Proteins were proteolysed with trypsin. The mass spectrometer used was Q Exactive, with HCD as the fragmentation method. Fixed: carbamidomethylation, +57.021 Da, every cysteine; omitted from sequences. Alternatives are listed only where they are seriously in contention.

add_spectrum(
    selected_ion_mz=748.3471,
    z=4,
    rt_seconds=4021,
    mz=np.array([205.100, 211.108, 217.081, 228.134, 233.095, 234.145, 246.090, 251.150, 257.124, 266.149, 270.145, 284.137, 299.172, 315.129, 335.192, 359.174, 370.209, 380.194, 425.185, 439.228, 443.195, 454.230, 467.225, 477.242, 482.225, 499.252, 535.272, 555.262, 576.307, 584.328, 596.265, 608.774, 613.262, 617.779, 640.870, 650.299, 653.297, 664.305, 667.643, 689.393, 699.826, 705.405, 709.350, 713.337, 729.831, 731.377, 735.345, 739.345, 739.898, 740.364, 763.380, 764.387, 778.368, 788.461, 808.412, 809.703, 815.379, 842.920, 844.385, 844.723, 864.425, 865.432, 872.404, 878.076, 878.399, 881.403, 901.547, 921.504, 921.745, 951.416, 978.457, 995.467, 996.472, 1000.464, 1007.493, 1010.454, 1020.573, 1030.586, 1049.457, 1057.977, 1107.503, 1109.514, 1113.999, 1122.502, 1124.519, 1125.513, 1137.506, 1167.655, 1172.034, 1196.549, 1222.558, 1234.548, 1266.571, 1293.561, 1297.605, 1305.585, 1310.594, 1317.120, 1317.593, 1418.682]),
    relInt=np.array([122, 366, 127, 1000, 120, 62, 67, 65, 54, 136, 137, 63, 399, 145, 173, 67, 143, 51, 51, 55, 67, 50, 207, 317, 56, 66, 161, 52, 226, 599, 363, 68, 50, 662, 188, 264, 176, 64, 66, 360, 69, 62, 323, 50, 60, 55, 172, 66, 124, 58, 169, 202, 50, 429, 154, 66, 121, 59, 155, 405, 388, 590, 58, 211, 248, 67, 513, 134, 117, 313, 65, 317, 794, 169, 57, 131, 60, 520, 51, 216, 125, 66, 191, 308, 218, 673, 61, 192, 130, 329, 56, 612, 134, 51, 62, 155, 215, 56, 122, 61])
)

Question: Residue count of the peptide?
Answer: Peptide length = 26 residues.

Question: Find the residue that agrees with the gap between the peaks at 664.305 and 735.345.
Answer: They sit 71.040 apart, and that matches alanine (A) (residue mass 71.037).

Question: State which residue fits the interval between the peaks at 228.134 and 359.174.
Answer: Peak-to-peak difference 131.040; matches methionine (M), residue mass 131.040.

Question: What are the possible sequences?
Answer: LNMTSTVEDSNDKHLAPWSEACNKDK
Match probability: 99%

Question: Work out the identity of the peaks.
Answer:
y5	664.31
y6	735.35
y8	951.42
y9	1137.51
y10	1234.55
y10^2+	617.78
y11	1305.59
y11^2+	653.30
y12	1418.68
y13^2+	778.37
y17^2+	1000.46
y18^2+	1057.98
y19^2+	1122.50
y20^2+	1172.03
y21^2+	1222.56
y21^3+	815.38
y22^3+	844.39
y23^3+	878.08
y24^3+	921.75
b2	228.13
b3	359.17
y10-H2O^2+	608.77
y18-NH3^2+	1049.46
b2-NH3	211.11
b4-NH3	443.20
y22^3+ isotope	844.72

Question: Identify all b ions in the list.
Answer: b2 and b3.

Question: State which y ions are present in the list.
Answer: y5, y6, y8, y9, y10, y11, y12, y13, y17, y18, y19, y20, y21, y22, y23 and y24.

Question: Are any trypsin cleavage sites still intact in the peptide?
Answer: Yes, 2; the enzyme did not cut after K13 and K24.

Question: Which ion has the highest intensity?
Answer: Assignment for m/z 228.134: b2, i.e. the first 2 residues (LN), charge 1+.